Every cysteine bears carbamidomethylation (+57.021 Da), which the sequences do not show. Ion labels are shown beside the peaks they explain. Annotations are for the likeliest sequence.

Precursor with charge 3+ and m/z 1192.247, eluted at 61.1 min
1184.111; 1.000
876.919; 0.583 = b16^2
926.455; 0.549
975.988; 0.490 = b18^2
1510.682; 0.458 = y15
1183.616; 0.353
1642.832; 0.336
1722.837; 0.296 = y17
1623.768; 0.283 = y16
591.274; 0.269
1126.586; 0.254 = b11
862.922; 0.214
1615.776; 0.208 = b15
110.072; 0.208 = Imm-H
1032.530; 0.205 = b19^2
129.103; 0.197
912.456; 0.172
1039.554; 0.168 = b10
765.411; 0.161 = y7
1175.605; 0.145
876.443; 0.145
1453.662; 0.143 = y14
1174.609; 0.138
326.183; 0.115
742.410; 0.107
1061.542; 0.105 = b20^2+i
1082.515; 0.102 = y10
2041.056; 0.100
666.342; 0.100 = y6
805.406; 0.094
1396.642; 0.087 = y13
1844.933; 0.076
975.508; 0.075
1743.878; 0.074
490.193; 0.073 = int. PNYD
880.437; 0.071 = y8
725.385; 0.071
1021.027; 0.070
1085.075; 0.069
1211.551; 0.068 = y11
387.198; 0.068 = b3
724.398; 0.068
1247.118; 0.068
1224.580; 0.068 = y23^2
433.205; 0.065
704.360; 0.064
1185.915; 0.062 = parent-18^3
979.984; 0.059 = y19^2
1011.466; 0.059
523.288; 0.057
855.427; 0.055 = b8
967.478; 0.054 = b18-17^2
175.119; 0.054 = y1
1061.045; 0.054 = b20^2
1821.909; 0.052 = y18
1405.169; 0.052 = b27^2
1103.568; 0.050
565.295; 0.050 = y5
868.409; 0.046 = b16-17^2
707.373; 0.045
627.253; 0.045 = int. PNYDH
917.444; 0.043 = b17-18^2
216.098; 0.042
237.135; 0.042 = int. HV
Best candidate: TERPVNSAALSPNYDHVVLGGGQEAMDVTTTSTR via the M+1 peak, probability 90%
PTMs: none
Theoretical neutral mass: 3572.7165 Da
Bond coverage: 18 of 33
Protein: Eukaryotic translation initiation factor 3 subunit I (EIF3I, Q13347)
Residues: 228-261
Taxon: Homo sapiens
Measured neutral mass: 3573.719 Da (M+1 peak)
Order not fixed by the main ion series: T1-R3, P4-A8, A9-L10, P12-D15, G22-Q23, A25-M26, T30-T33

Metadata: Organism of origin: Homo sapiens. Cleavage enzyme: trypsin. Method used for fragmentation: HCD.